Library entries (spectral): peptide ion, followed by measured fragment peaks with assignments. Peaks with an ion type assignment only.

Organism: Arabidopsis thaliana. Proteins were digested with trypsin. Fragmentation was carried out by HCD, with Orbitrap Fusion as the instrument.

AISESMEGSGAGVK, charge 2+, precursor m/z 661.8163
BEGIN PEAKS
  (157.133, 999) <a2>
  (1138.508, 772) <y12>
  (922.433, 690) <y10>
  (575.316, 474) <y7>
  (704.360, 407) <y8>
  (835.400, 340) <y9>
  (185.128, 329) <b2>
  (217.082, 281) <internal SE>
  (304.116, 183) <internal SES>
  (1051.480, 163) <y11>
  (303.204, 104) <y3>
  (272.163, 98) <b3>
  (189.087, 79) <internal SE-CO>
  (518.290, 78) <y6>
  (286.105, 72) <internal SES-H2O>
  (147.112, 60) <y1>
END PEAKS
Match confidence: secure, 99%

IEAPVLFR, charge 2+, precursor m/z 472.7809
BEGIN PEAKS
  (86.096, 999) <immonium L/I>
  (702.428, 964) <y6>
  (631.391, 876) <y5>
  (243.134, 728) <b2>
  (215.139, 651) <a2>
  (831.469, 436) <y7>
  (316.200, 362) <y5^2>
  (534.339, 217) <y4>
  (435.271, 211) <y3>
  (175.119, 151) <y1>
  (169.133, 104) <internal PV-CO>
  (197.128, 101) <internal PV>
  (418.245, 61) <y3-NH3>
  (314.170, 61) <b3>
  (310.213, 56) <internal PVL>
  (685.398, 56) <y6-NH3>
  (102.055, 55) <immonium E>
  (322.187, 54) <y2>
  (305.160, 53) <y2-NH3>
  (169.097, 47) <internal AP>
  (141.102, 45) <internal AP-CO>
  (614.368, 44) <y5-NH3>
  (813.461, 44) <y7-H2O>
  (268.165, 39) <internal APV>
  (351.720, 33) <y6^2>
  (381.251, 22) <internal APVL>
  (158.092, 22) <y1-NH3>
  (120.080, 22) <immonium F>
  (84.044, 21) <immonium E-H2O>
  (201.087, 13) <internal EA>
END PEAKS
Match confidence: secure, 99%

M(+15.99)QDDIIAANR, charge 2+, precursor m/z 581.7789
BEGIN PEAKS
  (431.237, 999) <y4>
  (544.322, 984) <y5>
  (887.462, 845) <y8>
  (772.433, 730) <y7>
  (657.403, 360) <y6>
  (506.148, 273) <b4>
  (276.099, 260) <b2>
  (360.199, 220) <y3>
  (1015.524, 215) <y9>
  (84.044, 119) <immonium Q-NH3>
END PEAKS
Match confidence: secure, 99%

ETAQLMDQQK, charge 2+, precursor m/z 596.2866
BEGIN PEAKS
  (649.296, 999) <y5>
  (762.379, 979) <y6>
  (518.256, 519) <y4>
  (873.411, 390) <y7-NH3>
  (200.103, 364) <internal AQ>
  (961.474, 359) <y8>
  (412.182, 332) <b4-H2O>
  (213.087, 294) <b2-H2O>
  (301.150, 292) <internal TAQ>
  (386.203, 217) <y3-NH3>
  (284.124, 205) <b3-H2O>
  (890.437, 192) <y7>
  (203.103, 190) <a2>
  (525.266, 156) <b5-H2O>
  (436.718, 155) <y7-H2O^2>
  (231.097, 151) <b2>
  (403.230, 149) <y3>
  (258.145, 139) <y2-NH3>
  (275.171, 139) <y2>
  (385.220, 125) <y3-H2O>
  (101.071, 114) <immonium Q>
  (147.112, 98) <y1>
  (632.270, 94) <y5-NH3>
  (501.230, 77) <y4-NH3>
  (257.161, 77) <y2-H2O>
  (244.092, 67) <internal DQ>
  (129.102, 66) <y1-H2O>
  (430.193, 62) <b4>
  (488.217, 61) <internal QLMD>
  (745.353, 60) <y6-NH3>
  (313.186, 59) <internal AQL>
  (375.133, 58) <internal MDQ>
  (872.424, 57) <y7-H2O>
  (503.193, 56) <internal MDQQ>
  (372.151, 53) <internal DQQ>
  (257.124, 46) <internal QQ>
  (543.277, 46) <b5>
  (173.092, 45) <internal TA>
  (145.097, 45) <internal TA-CO>
END PEAKS
Match confidence: secure, 99%